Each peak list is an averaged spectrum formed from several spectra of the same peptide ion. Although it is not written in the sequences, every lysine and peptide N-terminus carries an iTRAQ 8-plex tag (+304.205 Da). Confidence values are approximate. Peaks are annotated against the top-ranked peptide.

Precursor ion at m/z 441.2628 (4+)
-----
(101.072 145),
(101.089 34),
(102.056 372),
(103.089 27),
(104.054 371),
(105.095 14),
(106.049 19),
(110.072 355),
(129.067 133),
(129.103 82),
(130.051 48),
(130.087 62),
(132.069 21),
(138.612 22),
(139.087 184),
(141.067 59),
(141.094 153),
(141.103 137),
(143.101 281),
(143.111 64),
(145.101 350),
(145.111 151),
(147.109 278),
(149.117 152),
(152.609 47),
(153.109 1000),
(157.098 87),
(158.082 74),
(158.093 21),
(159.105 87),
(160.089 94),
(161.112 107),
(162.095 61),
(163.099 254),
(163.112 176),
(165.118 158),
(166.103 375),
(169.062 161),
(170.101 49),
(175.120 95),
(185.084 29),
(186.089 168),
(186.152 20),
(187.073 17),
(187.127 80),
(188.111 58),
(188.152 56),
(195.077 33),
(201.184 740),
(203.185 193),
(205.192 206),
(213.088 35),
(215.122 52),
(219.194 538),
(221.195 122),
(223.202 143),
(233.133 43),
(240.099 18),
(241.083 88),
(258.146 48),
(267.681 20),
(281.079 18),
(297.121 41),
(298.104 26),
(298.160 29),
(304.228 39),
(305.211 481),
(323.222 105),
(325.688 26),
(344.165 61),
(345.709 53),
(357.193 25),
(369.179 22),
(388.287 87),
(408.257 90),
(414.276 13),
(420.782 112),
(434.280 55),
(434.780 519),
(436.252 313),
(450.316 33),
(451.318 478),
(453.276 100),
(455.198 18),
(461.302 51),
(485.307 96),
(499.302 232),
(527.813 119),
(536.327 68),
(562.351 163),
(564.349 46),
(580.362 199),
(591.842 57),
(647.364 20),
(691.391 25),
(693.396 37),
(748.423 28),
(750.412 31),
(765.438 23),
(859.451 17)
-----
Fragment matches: 101.072 imm(Q), 102.056 imm(E), 104.054 imm(M), 305.211 intact tag, 345.709 y3-H2O^2+, 408.257 a1, 434.780 b2^2+, 436.252 b1, 451.318 y1, 499.302 b3^2+, 527.813 b4^2+, 562.351 y2-H2O, 580.362 y2, 591.842 b5^2+, 647.364 b6-H2O^2+, 691.391 y3-NH3, 765.438 y4
Plausible peptides:
1. MKEGQEK (almost certain, 99%)
Modified residues: only the fixed ones
Theoretical neutral mass: 1761.0223 Da
Stretches of unproven order: none

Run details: In terms of species, the sample is from Escherichia coli. Fragmentation type: HCD.